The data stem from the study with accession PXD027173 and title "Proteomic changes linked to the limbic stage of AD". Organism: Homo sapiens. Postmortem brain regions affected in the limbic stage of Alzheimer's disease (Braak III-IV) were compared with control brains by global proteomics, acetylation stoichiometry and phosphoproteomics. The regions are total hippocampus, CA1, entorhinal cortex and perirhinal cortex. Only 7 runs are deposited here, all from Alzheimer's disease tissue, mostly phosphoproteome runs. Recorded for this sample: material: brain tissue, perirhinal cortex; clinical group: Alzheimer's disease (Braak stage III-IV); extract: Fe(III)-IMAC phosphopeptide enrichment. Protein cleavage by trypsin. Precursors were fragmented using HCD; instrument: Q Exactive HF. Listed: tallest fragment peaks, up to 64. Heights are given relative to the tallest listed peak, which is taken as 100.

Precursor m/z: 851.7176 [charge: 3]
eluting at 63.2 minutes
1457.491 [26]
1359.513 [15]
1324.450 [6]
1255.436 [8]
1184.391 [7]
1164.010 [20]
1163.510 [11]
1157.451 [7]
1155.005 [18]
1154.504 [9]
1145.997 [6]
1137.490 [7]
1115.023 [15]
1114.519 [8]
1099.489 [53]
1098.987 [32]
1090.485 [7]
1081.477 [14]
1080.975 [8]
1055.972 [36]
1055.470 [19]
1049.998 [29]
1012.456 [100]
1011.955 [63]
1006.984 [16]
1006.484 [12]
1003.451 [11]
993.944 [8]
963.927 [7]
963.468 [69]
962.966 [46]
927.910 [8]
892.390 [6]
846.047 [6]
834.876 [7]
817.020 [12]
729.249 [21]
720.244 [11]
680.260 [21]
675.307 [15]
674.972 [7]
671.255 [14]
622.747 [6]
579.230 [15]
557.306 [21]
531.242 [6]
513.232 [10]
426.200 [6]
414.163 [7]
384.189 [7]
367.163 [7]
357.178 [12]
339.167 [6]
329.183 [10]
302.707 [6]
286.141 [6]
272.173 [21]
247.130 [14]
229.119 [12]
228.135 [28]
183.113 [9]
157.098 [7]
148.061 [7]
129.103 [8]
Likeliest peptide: AGVESSPAADTTELSPC[+57.0215]RS[+79.9663]PSTPR (prob. 75%); alternatively AGVESSPAADTTELS[+79.9663]PC[+57.0215]RSPSTPR (prob. 10%)
The peaks do not settle the modification site.
Measured neutral mass: 2552.131 Da
Peak labels for the first candidate:
m/z 228.135: b3
m/z 272.173: y2
m/z 286.141: internal GVE
m/z 329.183: a4
m/z 339.167: b4-H2O
m/z 357.178: b4
m/z 426.200: b5-H2O
m/z 513.232: b6-H2O
m/z 531.242: b6
m/z 557.306: y5
m/z 834.876: y14++
m/z 846.047: p-NH3+++
m/z 892.390: y15++
m/z 927.910: y16++
m/z 962.966: y18-H3PO4++
m/z 963.468: y18-H3PO4++ iso1
m/z 1006.484: y19-H3PO4++
m/z 1006.984: y19-H3PO4++ iso1
m/z 1011.955: y18++
m/z 1012.456: y18++ iso1
m/z 1049.998: y20-H3PO4++
m/z 1055.470: y19++
m/z 1055.972: y19++ iso1
m/z 1098.987: y20++
m/z 1099.489: y20++ iso1
m/z 1114.519: y21-H3PO4++
m/z 1115.023: y21-H3PO4++ iso1
m/z 1137.490: y9
m/z 1154.504: y21-H2O++
m/z 1155.005: y21-NH3++
m/z 1163.510: y21++
m/z 1164.010: y21++ iso1